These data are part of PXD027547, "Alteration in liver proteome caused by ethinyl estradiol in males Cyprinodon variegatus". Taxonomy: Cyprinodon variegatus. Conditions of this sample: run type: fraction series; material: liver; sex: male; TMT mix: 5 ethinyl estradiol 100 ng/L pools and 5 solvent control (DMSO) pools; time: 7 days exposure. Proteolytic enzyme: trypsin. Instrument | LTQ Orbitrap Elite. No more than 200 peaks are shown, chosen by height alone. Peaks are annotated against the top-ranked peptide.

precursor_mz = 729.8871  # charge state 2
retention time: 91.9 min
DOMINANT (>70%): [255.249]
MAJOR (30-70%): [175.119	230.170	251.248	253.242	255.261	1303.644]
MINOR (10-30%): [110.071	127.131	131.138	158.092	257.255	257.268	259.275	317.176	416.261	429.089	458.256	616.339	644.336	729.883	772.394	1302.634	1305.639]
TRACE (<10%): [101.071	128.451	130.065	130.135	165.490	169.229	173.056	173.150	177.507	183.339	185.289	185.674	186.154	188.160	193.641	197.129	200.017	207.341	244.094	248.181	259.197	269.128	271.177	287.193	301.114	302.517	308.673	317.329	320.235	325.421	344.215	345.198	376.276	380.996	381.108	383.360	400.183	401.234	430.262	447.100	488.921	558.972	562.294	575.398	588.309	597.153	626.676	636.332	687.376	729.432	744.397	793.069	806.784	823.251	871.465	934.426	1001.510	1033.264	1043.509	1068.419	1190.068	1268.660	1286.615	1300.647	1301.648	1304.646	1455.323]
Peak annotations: 175.119 -> y1 +R, 416.261 -> y3 +QL, 588.309 -> y5 +GD, 687.376 -> y6 +V, 1001.510 -> y8 +WQ, 287.193 -> b1 +[TMT6plex]-G, 344.215 -> b2 +G, 458.256 -> b3 +N, 644.336 -> b4 +W, 772.394 -> b5 +Q, 871.465 -> b6 +V, 1043.509 -> b8 +GD, 158.092 -> y1-NH3, 271.177 -> y2-NH3, 259.197 -> a1, 430.262 -> a3, 616.339 -> a4, 744.397 -> a5, 729.883 -> precursor²⁺, 301.114 -> GDQ internal, 400.183 -> QVGD internal, 101.071 -> Imm-Q, 230.170 -> cleaved tag, 127.131 -> reporter ion, 130.135 -> reporter ion, 131.138 -> reporter ion
Proposed peptides:
* [TMT6plex]-GGNWQVGDQLR [0.99]
Molecular formula: C60[13C]4H100N19[15N]O19; Intensity explained: 34%; Bonds covered: 8 of 10; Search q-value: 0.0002; From protein: Neurexophilin and PC-esterase domain family member 3 (NXPE3, A0A3Q2GR65); Location: 78-88; Organism: Cyprinodon variegatus; Precursor neutral mass: 1457.760 Da; Order not shown by the fragments: G7-D8, Q9-L10